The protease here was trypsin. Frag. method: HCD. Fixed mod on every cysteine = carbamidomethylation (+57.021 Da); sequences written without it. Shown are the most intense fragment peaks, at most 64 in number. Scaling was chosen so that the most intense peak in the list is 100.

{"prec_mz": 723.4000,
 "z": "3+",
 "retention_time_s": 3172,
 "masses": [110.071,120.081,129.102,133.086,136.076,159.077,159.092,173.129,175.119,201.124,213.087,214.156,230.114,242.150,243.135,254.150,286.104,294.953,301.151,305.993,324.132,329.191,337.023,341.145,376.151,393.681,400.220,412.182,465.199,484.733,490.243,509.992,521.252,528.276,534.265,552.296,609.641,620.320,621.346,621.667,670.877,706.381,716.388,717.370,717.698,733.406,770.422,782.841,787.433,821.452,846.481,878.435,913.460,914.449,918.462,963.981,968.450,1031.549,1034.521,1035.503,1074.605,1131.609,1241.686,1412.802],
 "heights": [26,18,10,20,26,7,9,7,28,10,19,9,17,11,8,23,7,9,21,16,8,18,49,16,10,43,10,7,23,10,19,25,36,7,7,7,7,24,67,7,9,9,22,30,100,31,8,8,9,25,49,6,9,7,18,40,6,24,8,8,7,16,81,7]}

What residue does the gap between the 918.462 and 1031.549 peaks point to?
The step is 113.087; leucine or isoleucine (L/I) has residue mass 113.084 and matches it.

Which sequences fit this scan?
ASLQQTQAVPLLMAHQYLR
Certainty: 99%

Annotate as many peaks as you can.
- 110.071: imm. H
- 136.076: imm. Y
- 159.077: b2+
- 175.119: y1+
- 254.150: b3-H2O+
- 301.151: int TQA
- 400.220: b4+
- 528.276: b5+
- 621.346: y10++
- 670.877: y11++
- 716.388: y5+
- 770.422: y13++
- 918.462: y7+
- 1031.549: y8+
- 1241.686: y10+

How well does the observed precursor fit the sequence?
Compared with the calculated m/z (723.3930), the error amounts to +9.7 ppm.

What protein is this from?
P protein (OCA2, Q04671), residues 306 to 324.

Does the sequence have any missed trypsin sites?
Zero.